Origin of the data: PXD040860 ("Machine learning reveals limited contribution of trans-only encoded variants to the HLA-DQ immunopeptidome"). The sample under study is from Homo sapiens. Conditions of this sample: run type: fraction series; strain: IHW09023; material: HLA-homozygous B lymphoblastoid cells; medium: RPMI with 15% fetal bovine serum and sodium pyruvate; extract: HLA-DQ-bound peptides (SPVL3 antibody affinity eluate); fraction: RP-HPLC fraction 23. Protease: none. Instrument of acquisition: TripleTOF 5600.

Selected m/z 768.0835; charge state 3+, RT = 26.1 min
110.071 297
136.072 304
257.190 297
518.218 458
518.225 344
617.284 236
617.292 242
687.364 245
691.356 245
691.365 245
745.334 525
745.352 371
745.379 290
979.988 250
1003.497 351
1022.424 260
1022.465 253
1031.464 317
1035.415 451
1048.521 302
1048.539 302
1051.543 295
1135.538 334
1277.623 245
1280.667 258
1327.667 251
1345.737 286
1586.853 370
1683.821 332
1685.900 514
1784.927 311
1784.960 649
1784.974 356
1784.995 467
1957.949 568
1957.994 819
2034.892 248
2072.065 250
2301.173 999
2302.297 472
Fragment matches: 745.352 b7; 1022.465 b9 +YN; 1135.538 b10 +I; 979.988 b17++; 2072.065 b18 +L; 687.364 b12-H2O++; 110.071 H immonium
Candidates, best first: {"DGRTLSDYNIQKESTLHLVL": "very likely, 90%"}
Monoisotopic mass: 2301.1965 Da | Error: +14.0 ppm | Explained intensity: 14% | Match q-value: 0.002 | Residues whose order the peaks leave open: D1-D7, Y8-N9, Q11-H17, V19-L20